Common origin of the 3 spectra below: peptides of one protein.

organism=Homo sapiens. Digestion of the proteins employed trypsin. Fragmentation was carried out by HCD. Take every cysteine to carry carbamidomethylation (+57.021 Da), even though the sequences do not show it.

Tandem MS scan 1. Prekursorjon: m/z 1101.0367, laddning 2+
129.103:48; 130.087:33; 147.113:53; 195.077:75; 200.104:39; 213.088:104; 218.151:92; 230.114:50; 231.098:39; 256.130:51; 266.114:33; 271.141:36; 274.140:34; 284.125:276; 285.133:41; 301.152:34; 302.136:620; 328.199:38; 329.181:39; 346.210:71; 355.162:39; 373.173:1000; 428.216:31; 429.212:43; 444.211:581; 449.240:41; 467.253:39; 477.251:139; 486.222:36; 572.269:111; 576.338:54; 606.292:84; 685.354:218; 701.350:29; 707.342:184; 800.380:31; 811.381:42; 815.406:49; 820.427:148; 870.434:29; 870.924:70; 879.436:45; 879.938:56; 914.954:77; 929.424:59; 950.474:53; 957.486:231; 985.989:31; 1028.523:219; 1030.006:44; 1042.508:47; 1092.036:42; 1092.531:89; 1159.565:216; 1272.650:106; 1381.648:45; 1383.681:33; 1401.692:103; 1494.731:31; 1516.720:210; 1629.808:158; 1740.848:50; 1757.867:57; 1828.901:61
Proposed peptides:
1. (ac)-TSAAAQLDELMAHLTEMQAK (almost certain, 99%)
Ions assigned:
ion	m/z
y1-H2O	129.103
y1-NH3	130.087
y1	147.113
int AQ	200.104
b2-H2O	213.088
y2	218.151
int SAA	230.114
b2	231.098
int AAQ	271.141
a3	274.140
b3-H2O	284.125
int SAAA	301.152
b3	302.136
y3-H2O	328.199
y3-NH3	329.181
y3	346.210
b4-H2O	355.162
b4	373.173
int AQLD	428.216
b5	444.211
y4	477.251
int QLDE	486.222
b6	572.269
y5	606.292
b7	685.354
y12++	701.350
y6	707.342
b8	800.380
y14++	815.406
y7	820.427
y15-H2O++	870.434
y15-NH3++	870.924
y15++	879.436
y15++ isotope	879.938
y16++	914.954
b9	929.424
y17++	950.474
y8	957.486
y18++	985.989
y9	1028.523
b10	1042.508
prec-H2O++	1092.036
prec-NH3++	1092.531
y10	1159.565
y11	1272.650
b13	1381.648
y12-H2O	1383.681
y12	1401.692
b14	1494.731
y13	1516.720
y14	1629.808
y15-NH3	1740.848
y15	1757.867
y16	1828.901

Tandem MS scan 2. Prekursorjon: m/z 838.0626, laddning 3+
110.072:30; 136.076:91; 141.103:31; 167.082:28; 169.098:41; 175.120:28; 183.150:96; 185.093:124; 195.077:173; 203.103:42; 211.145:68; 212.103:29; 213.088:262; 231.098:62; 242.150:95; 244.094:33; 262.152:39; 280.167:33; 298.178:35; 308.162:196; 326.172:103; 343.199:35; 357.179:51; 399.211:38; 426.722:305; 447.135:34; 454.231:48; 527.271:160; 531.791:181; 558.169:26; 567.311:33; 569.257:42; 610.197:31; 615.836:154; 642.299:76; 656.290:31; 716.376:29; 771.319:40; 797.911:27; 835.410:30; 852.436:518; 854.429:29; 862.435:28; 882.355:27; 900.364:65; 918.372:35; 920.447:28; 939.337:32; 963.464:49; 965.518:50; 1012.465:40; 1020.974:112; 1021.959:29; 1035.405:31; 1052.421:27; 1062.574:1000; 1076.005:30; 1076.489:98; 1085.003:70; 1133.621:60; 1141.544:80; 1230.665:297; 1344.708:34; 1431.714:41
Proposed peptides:
1. (ac)-STLQDSDEYSNPAPLPLDQHSR (almost certain, 99%)
Ions assigned:
ion	m/z
imm(H)	110.072
imm(Y)	136.076
int PA-CO	141.103
int PA	169.098
y1	175.120
int PL-CO	183.150
a2	203.103
int PL	211.145
int NP	212.103
b2-H2O	213.088
b2	231.098
int LQ	242.150
int QD	244.094
y2	262.152
b3-H2O	326.172
int TLQ	343.199
int LQD	357.179
y3	399.211
y7++	426.722
int DSDE	447.135
b4-H2O	454.231
y4	527.271
y9++	531.791
y10++	567.311
b5-H2O	569.257
y11++	615.836
y5	642.299
b6-H2O	656.290
y13++	716.376
b7-H2O	771.319
y14++	797.911
y7-NH3	835.410
y7	852.436
y15++	862.435
b8-H2O	900.364
b8	918.372
y17++	963.464
y8	965.518
y18-NH3++	1012.465
y18++	1020.974
y9	1062.574
y19-H2O++	1076.005
y19-NH3++	1076.489
y19++	1085.003
y10	1133.621
y20++	1141.544
y11	1230.665
y12	1344.708

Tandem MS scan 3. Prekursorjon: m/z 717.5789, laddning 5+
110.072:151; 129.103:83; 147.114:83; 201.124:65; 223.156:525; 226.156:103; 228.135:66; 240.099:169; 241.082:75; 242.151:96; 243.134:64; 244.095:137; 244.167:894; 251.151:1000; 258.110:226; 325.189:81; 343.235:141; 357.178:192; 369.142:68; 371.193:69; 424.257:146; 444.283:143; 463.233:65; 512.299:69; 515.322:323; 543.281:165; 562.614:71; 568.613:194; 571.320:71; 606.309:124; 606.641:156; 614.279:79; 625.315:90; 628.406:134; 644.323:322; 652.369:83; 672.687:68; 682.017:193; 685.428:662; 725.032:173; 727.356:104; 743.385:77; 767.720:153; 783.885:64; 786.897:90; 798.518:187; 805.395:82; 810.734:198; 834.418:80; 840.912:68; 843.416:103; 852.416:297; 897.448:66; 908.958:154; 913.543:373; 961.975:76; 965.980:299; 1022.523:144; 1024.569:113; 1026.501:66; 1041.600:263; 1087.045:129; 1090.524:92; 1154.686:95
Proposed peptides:
1. HLPDKQDHKASLDSMLGGLEQELQDLGIATVPK (almost certain, 99%)
Ions assigned:
ion	m/z
imm(H)	110.072
y1-H2O	129.103
y1	147.114
int SL	201.124
a2	223.156
y2-H2O	226.156
int LGG	228.135
int EQ-H2O	240.099
int LQ	242.151
int LE	243.134
int QD	244.095
y2	244.167
b2	251.151
int EQ	258.110
y3	343.235
int LQD	357.178
int LEQ	371.193
y4	444.283
b4	463.233
y10-H2O++	512.299
y5	515.322
b15+++	568.613
b16+++	606.309
b16+++ isotope	606.641
b17+++	625.315
y6	628.406
b18+++	644.323
b19+++	682.017
y7	685.428
b20+++	725.032
b13++	743.385
b21+++	767.720
b14++	786.897
y8	798.518
b22+++	810.734
b7	834.418
b15-H2O++	843.416
b15++	852.416
b16++	908.958
y9	913.543
b18++	965.980
b19++	1022.523
y10-NH3	1024.569
y10	1041.600
b20++	1087.045
y11	1154.686

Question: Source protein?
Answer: Leupaxin (LPXN, O60711).

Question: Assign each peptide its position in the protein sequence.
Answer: STLQDSDEYSNPAPLPLDQHSR (14-35), TSAAAQLDELMAHLTEMQAK (87-106), HLPDKQDHKASLDSMLGGLEQELQDLGIATVPK (117-149).

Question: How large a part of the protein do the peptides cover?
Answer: Coverage = 75/386 residues = 19%.